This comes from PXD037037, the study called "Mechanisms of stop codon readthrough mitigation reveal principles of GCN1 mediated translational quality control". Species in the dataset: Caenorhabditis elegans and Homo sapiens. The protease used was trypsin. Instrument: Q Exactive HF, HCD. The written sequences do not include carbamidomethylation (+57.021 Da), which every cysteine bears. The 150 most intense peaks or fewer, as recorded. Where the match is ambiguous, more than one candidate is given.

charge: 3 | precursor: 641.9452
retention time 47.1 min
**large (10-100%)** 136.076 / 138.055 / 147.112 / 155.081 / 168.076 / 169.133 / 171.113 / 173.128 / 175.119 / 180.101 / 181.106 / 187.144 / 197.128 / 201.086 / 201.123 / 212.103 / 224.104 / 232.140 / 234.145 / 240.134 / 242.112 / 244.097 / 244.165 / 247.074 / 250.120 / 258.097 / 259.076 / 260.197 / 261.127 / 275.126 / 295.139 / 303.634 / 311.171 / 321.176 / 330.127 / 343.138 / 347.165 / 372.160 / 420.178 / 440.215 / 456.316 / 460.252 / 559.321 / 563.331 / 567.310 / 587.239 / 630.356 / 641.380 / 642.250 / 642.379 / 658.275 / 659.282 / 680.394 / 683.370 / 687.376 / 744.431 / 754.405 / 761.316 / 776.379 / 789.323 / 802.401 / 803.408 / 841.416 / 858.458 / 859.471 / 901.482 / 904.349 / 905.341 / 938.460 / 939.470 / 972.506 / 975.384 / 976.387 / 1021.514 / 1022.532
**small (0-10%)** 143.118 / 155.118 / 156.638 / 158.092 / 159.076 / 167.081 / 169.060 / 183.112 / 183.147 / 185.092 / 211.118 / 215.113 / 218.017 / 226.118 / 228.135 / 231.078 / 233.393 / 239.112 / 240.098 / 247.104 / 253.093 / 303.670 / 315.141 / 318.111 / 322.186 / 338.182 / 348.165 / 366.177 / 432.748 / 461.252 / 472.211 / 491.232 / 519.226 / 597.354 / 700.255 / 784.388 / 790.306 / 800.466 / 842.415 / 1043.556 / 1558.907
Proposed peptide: RDAEDAMDAM[Oxidation]DGAVLDGR (prob. 0.99)
PTMs: oxidation on M10
Formula: C74H122N24O32S2
Calculated monoisotopic mass: 1922.8098 Da
Precursor error: +2.0 ppm
Explained intensity: 32%
Cleavages seen: 14 of 17
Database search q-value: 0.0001
Protein's organism: Homo sapiens
Measured neutral mass: 1922.814 Da
Order not shown by the fragments: R1-E4
Fragment annotation: 158.092 y1-NH3 | 175.119 y1 | 215.113 y2-NH3 | 228.135 int(GAV) | 232.140 y2 | 318.111 int(DAM) | 347.165 y3 | 348.165 y3 13C | 460.252 y4 | 461.252 y4 13C | 472.211 b4 | 559.321 y5 | 587.239 b5 | 630.356 y6 | 658.275 b6 | 659.282 b6 13C | 687.376 y7 | 784.388 y8-H2O | 789.323 b7 | 802.401 y8 | 803.408 y8 13C | 904.349 b8 | 975.384 b9 | 976.387 b9 13C